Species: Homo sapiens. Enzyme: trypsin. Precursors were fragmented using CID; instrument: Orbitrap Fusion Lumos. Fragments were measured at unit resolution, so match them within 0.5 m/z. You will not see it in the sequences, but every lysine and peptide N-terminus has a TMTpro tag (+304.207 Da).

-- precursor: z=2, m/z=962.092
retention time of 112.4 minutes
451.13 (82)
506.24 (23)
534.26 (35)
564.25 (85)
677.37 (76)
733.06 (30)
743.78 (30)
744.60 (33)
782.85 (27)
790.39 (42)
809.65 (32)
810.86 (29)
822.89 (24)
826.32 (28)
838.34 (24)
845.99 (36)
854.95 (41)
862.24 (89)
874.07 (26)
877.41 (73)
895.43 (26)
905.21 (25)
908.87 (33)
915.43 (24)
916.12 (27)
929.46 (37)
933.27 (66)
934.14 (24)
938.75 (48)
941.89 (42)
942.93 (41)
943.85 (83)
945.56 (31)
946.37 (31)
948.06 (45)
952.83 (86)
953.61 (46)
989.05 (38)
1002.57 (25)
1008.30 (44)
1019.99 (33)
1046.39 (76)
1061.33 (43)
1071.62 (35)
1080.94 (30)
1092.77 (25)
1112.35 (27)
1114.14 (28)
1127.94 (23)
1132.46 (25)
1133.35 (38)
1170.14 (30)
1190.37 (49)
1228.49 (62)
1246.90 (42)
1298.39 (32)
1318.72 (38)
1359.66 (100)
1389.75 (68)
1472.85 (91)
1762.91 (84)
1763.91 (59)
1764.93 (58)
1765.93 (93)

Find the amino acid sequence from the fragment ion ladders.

The neutral mass is 1922.169 Da for the 2+ precursor at m/z 962.092.

Beginning at water plus a proton (19.018), read the y ions from the C-terminus:
y1 451.13: +432.11 = K(+304.21)
y2 564.25: +113.12 = L/I
y3 677.37: +113.12 = L/I
y4 790.39: +113.02 = L/I
y5 877.41: +87.02 = S
y7 1061.33: +183.92 = a gap that could be A + L/I, or P + S
y8 1190.37: +129.04 = E
y? 1318.72: +128.35 = a gap that could be Q, or A + G
y? 1389.75: +71.03 = A
Last y -> MH+ (whole peptide): 533.43 = a gap that could be D + N, or Q + T, after taking off the terminal +304.21

The b series goes from the N-terminus, and its starting value is a proton (1.007):
b? 534.26: +533.25 = a gap that could be D + N, or Q + T, after taking off the terminal +304.21
b? 733.06: +198.80 = a gap that could be A + Q
b? 862.24: +129.18 = E
b? 933.27: +71.03 = A
b? 1046.39: +113.12 = L/I
b? 1133.35: +86.96 = S
b? 1359.66: +226.31 = a gap that could be E + P, or L/I + L/I
b? 1472.85: +113.19 = L/I
Delta mass, final b ion to full peptide (MH+ minus water): 432.32 = K(+304.21)

Together the steps give (533.25 Da)A(128.35 Da)EALSLLLK, with each open stretch written as its mass. Leu and Ile weigh the same, so both are written L.

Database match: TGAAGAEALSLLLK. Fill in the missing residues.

533.25: [TMTpro]-TGA, 533.313 by calculation
128.35: GA, 128.059 by calculation
Calculated mass 1922.170 Da; observed 1922.169 Da.

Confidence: firm
Annotated peaks:
- y1, 451.13
- a3, 506.24
- b3, 534.26
- y2, 564.25
- y3, 677.37
- b6, 733.06
- y4, 790.39
- b7, 862.24
- y5, 877.41
- b8-H2O, 915.43
- b8, 933.27
- b8 isotope, 934.14
- parent-H2O^2+, 952.83
- b9, 1046.39
- y7, 1061.33
- b10, 1133.35
- y8, 1190.37
- y10, 1318.72
- b12, 1359.66
- y11, 1389.75
- b13, 1472.85